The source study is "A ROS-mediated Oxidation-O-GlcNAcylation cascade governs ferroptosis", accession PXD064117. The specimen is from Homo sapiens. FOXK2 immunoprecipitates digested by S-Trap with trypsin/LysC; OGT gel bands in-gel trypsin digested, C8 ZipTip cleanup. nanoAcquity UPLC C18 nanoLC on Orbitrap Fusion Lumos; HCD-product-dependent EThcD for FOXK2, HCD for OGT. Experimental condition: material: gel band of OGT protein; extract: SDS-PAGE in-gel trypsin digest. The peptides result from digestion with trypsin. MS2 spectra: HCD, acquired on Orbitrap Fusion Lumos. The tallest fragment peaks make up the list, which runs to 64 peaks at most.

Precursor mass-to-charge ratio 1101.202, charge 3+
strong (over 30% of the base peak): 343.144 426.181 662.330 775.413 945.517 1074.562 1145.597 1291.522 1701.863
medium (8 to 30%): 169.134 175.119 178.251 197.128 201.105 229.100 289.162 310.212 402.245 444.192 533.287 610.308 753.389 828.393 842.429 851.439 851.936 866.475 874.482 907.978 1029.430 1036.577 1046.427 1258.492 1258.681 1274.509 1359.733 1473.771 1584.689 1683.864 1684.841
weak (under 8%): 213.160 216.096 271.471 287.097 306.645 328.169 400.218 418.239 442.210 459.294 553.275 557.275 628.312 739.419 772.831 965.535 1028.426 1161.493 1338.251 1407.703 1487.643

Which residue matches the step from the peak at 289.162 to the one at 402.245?
The separation is 113.083, consistent with leucine or isoleucine (L/I) at residue mass 113.084.

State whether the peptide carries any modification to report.
None to report.

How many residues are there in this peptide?
31 residues in total.

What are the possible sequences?
GDNADSSNTALNMPVIPMNTIAEAVIEMINR (0.99)

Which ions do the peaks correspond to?
y10 at 1145.597; y15 at 1701.863; y9 at 1074.562; y6 at 775.413; y8 at 945.517; b13 at 1291.522; int NMP at 343.144; y5 at 662.330; y7 at 874.482; y13 at 1473.771; y11 at 1258.681; y4 at 533.287; y12 at 1359.733; int PMNT at 444.192; int MP at 229.100; y15-NH3 at 1684.841; y15++ isotope at 851.936; int PV at 197.128; y15++ at 851.439; int PVI at 310.212; y1 at 175.119; y2 at 289.162; y3 at 402.245; y15-H2O++ at 842.429; y15-H2O at 1683.864; int MP-CO at 201.105; int PV-CO at 169.134; y16++ at 907.978; int MPV at 328.169; int NMPV at 442.210; int PMNTI at 557.275; b11-H2O at 1028.426; b15 at 1487.643; int PMNTIA at 628.312; b3 at 287.097; int NT at 216.096; int VI at 213.160; int NTAL at 400.218